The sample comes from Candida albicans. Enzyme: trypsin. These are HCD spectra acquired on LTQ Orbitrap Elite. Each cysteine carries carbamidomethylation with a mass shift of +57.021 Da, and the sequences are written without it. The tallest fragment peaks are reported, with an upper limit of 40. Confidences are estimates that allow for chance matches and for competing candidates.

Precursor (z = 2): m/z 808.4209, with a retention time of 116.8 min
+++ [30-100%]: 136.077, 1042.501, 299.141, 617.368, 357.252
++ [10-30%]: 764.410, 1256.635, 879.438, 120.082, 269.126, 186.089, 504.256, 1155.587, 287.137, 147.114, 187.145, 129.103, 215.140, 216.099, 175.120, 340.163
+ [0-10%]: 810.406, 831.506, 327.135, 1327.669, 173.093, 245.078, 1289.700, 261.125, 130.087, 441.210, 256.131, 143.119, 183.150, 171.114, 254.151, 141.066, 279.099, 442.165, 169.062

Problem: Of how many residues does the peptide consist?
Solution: Peptide length = 13 residues.

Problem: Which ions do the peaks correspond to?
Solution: 136.08: immonium Y, 299.14: a_2, 617.37: y_5, 357.25: y_3, 147.11: y_1, 129.10: y_1-H2O, 831.51: y_7, 327.14: b_2, 1289.70: y_11, 130.09: y_1-NH3, 442.17: b_3

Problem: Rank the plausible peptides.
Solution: YYDETITIPYPLK
Est. probability: 99%

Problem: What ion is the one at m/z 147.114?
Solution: That peak, m/z 147.114, is y_1: the last residue (K), charge 1+.